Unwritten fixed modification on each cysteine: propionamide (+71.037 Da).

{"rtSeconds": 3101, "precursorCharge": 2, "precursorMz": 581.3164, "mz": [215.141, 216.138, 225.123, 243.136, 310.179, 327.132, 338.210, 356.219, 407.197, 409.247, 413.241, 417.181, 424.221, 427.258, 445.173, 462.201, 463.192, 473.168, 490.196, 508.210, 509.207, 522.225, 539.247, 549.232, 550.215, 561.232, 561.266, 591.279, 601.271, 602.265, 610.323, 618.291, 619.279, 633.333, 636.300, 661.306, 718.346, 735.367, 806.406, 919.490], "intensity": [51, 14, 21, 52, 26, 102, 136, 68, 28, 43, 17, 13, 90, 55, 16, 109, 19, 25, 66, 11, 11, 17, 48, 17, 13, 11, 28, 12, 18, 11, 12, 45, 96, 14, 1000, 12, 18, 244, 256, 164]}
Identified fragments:
y(2) +YK: 310.179
y(3) +N: 424.221
y(4) +D: 539.247
y(5) +P: 636.300
y(6) +V: 735.367
y(7) +A: 806.406
y(8) +L: 919.490
b(2) +EL: 243.136
b(3) +L: 356.219
b(4) +A: 427.258
y(3)-NH3: 407.197
y(4)-NH3: 522.225
y(5)-H2O: 618.291
y(5)-NH3: 619.279
y(6)-NH3: 718.346
b(2)-H2O: 225.123
b(3)-H2O: 338.210
b(4)-H2O: 409.247
a(2): 215.141
internal-PDN: 327.132
internal-PDNY: 490.196
Top hit: ELLAVPDNYK, 99%
Mods: none | Monoisotopic mass: 1160.6077 Da | Bond coverage: 7 of 9 | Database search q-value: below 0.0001 | From protein: Phosphoserine aminotransferase (PSAT1, Q9Y617) | Organism: Homo sapiens | Precursor neutral mass: 1160.618 Da | Order not shown by the fragments: E1-L2, Y9-K10

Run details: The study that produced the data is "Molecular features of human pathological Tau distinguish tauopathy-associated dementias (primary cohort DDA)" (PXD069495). Organism of origin: Homo sapiens. Recorded for this sample: material: cerebral cortex; clinical group: Alzheimer disease; extract: sarkosyl-insoluble fraction. Digestion enzyme: trypsin. The spectra were recorded on timsTOF Pro.